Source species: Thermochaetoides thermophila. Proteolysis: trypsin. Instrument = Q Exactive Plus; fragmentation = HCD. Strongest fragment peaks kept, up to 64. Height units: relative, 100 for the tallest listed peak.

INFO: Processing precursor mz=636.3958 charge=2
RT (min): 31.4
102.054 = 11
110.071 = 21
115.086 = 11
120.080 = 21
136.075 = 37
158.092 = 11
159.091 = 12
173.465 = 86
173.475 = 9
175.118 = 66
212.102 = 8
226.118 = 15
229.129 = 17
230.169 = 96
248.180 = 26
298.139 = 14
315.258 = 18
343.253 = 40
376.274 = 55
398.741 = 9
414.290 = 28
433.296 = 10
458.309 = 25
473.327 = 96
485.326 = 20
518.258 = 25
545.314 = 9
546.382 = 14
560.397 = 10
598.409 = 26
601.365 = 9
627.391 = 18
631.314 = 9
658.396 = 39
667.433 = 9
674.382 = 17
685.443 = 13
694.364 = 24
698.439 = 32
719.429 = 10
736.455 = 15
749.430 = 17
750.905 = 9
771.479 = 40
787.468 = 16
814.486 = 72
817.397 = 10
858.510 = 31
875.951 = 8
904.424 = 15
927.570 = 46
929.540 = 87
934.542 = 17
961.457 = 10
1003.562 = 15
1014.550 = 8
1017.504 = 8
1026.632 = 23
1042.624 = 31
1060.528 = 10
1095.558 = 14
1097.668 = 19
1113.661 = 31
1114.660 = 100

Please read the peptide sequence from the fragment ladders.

Neutral mass 1270.777 Da (precursor m/z 636.3958, 2+).

y series, C-terminal end first, starting from the mass of water plus a proton (19.018):
y1 175.118: +156.100 = R
y ion 458.309: +283.191 = a stretch that the mass alone does not identify
y ion 674.382: +216.073 = a gap, perhaps D + T, or E + S
y ion 787.468: +113.086 = L/I
y ion 858.510: +71.042 = A
y ion 929.540: +71.030 = A
Between the last y ion and the whole peptide (MH+): 342.24 = L/I with the terminal +229.16

Starting from a proton (1.007), the b series reads from the N-terminus:
b1 343.253: +342.246 = L/I with the terminal +229.16
b2 414.290: +71.037 = A
b3 485.326: +71.036 = A
b4 598.409: +113.083 = L/I
b5 685.443: +87.034 = S
b6 814.486: +129.043 = E
b7 927.570: +113.084 = L/I
b8 1026.632: +99.062 = V
b9 1097.668: +71.036 = A
End of the b ladder to MH+ - H2O: 156.11 = R

The matched sequence, (+229.16)-LAALSELVAR, has a theoretical mass of 1270.781 Da. The ladders do not distinguish L from I.

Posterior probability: 99%
Annotated peaks:
mz,ion
175.118,y1+
458.309,y4+
674.382,y6+
787.468,y7+
858.510,y8+
929.540,y9+
343.253,b1+
414.290,b2+
485.326,b3+
598.409,b4+
685.443,b5+
814.486,b6+
927.570,b7+
1026.632,b8+
1097.668,b9+
158.092,y1-NH3+
229.129,y2-NH3+
667.433,b5-H2O+
315.258,a1+
627.391,p-H2O++
102.054,immonium E
230.169,intact tag